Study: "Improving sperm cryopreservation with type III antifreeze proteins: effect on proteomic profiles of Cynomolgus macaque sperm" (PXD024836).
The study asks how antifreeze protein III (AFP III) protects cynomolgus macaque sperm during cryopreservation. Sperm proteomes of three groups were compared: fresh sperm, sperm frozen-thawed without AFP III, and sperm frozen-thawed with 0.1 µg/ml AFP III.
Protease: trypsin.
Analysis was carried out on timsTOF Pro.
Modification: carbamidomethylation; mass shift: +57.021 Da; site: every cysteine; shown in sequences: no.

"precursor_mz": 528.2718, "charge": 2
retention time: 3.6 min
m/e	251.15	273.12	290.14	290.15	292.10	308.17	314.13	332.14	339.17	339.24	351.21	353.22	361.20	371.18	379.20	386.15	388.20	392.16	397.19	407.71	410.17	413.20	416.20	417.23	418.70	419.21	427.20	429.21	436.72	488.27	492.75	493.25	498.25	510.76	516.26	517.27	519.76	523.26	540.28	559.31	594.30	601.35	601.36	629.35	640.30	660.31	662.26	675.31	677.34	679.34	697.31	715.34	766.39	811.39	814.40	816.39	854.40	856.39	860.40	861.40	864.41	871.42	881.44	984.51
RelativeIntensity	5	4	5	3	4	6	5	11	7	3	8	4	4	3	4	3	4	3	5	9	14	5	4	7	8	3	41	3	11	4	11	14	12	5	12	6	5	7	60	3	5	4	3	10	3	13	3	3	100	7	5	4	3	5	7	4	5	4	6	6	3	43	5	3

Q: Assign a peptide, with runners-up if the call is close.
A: AIGHHIHDR
Certainty: 99%

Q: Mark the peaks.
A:
- 290.14: y2
- 427.20: y3
- 540.28: y4
- 677.34: y5
- 339.17: y5^2
- 814.40: y6
- 871.42: y7
- 984.51: y8
- 492.75: y8^2
- 379.20: b4
- 516.26: b5
- 629.35: b6
- 881.44: b8
- 273.12: y2-NH3
- 410.17: y3-NH3
- 523.26: y4-NH3
- 660.31: y5-NH3
- 854.40: y7-NH3
- 361.20: b4-H2O
- 498.25: b5-H2O
- 351.21: a4
- 488.27: a5
- 601.35: a6
- 519.76: prec-NH3^2
- 251.15: int. HI
- 308.17: int. IGH
- 332.14: int. GHH
- 388.20: int. HHI

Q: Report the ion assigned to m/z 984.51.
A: The m/z 984.51 peak is y8, meaning the last 8 residues (IGHHIHDR), charge 1+.

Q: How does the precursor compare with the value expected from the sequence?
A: Calculation gives m/z 528.2783, hence an error of -12.3 ppm.

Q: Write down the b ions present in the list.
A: b4, b5, b6 and b8.